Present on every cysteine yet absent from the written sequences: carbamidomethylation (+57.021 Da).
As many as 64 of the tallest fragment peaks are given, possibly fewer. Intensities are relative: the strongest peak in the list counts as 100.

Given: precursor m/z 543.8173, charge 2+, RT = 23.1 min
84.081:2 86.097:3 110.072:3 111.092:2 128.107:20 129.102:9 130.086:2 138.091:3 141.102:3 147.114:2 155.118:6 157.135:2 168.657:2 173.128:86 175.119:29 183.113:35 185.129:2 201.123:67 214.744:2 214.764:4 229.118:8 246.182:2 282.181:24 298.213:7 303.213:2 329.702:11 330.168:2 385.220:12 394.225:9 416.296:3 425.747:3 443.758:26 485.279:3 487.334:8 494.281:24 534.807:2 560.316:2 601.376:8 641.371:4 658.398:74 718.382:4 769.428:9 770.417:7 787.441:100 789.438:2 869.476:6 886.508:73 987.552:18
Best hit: VTVEGNALKR
Conf.: secure, 99%
Modifications: none
Elemental formula: C46H83N15O15
Calculated mass: 1085.6193 Da
Intensity explained: 89%
Bonds covered: 9 of 9
Neutral mass: 1085.620 Da
Residues the ladder does not order: none
Interpreted peaks: 175.119 is y1, 303.213 is y2, 416.296 is y3, 487.334 is y4, 601.376 is y5, 658.398 is y6, 329.702 is y6++, 787.441 is y7, 394.225 is y7++, 886.508 is y8, 443.758 is y8++, 987.552 is y9, 494.281 is y9++, 201.123 is b2, 641.371 is y6-NH3, 769.428 is y7-H2O, 770.417 is y7-NH3, 385.220 is y7-H2O++, 869.476 is y8-NH3, 485.279 is y9-H2O++, 183.113 is b2-H2O, 282.181 is b3-H2O, 173.128 is a2, 534.807 is prec-H2O++, 157.135 is internal-AL-CO, 185.129 is internal-AL, 229.118 is internal-VE, 84.081 is immonium K-NH3, 86.097 is immonium L/I

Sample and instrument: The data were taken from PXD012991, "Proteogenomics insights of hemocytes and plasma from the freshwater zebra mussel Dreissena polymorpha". Sample source (organism): Dreissena polymorpha. The sample was digested using trypsin. The spectra were recorded on Q Exactive.